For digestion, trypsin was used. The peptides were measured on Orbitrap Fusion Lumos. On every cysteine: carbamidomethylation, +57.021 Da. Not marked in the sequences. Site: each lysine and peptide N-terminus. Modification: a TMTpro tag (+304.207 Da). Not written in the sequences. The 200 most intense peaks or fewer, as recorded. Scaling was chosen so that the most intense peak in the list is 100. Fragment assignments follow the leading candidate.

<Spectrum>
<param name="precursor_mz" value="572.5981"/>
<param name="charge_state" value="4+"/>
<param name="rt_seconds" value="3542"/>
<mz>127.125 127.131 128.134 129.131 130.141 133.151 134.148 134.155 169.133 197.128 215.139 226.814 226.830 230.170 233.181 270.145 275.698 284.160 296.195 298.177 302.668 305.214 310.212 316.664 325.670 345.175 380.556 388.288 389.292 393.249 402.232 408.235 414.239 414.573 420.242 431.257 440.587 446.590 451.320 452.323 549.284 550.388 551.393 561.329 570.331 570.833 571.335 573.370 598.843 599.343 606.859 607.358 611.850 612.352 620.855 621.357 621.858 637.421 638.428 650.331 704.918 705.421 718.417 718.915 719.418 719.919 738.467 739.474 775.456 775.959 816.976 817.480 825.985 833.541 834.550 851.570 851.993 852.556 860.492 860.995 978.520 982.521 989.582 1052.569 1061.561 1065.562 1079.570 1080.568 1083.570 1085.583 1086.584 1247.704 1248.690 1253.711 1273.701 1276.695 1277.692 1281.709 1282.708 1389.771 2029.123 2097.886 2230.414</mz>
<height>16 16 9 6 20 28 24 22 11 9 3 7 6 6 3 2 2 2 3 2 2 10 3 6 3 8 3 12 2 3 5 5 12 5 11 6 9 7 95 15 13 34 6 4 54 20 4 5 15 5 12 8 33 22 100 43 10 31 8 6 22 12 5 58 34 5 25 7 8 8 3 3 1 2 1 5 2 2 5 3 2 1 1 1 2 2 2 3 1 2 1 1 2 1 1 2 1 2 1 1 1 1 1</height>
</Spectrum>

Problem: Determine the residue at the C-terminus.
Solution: Lysine, K.

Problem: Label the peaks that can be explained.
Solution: 127.13 [tag reporter]; 127.13 [tag reporter]; 128.13 [tag reporter]; 129.13 [tag reporter]; 130.14 [tag reporter]; 133.15 [tag reporter]; 134.15 [tag reporter]; 134.16 [tag reporter]; 169.13 [int. PV-CO]; 197.13 [int. PV]; 215.14 [int. LT]; 275.70 [y2^2]; 298.18 [int. TPV]; 305.21 [whole tag]; 310.21 [y3-H2O^2]; 420.24 [b1]; 451.32 [y1]; 452.32 [y1+i]; 549.28 [b2]; 550.39 [y2]; 551.39 [y2+i]; 561.33 [b5-H2O^2]; 570.33 [b5^2]; 570.83 [b5^2+i]; 571.34 [b5^2+2i]; 611.85 [b6-H2O^2]; 612.35 [b6-H2O^2+i]; 620.86 [b6^2]; 621.36 [b6^2+i]; 621.86 [b6^2+2i]; 637.42 [y3]; 638.43 [y3+i]; 650.33 [b3]; 718.92 [b8^2]; 719.42 [b8^2+i]; 719.92 [b8^2+2i]; 738.47 [y4]; 739.47 [y4+i]; 775.46 [b9^2]; 775.96 [b9^2+i]; 816.98 [b10-H2O^2]; 817.48 [b10-H2O^2+i]; 825.99 [b10^2]; 833.54 [y5-H2O]; 834.55 [y5-H2O+i]; 860.49 [b11-H2O^2]; 861.00 [b11-H2O^2+i]

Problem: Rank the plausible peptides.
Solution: DETGKTPVLTSVK (confidence 99%)

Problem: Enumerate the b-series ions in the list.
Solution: b1, b2, b3, b5, b6, b8, b9 and b10.

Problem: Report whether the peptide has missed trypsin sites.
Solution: Missed cleavage count: 1; located after K5.

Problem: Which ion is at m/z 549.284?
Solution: m/z 549.284 is assigned as b2, that is, the first 2 residues (DE), charge 1+.

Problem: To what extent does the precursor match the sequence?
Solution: m/z calculated: 572.5977. Resulting error: +0.7 ppm.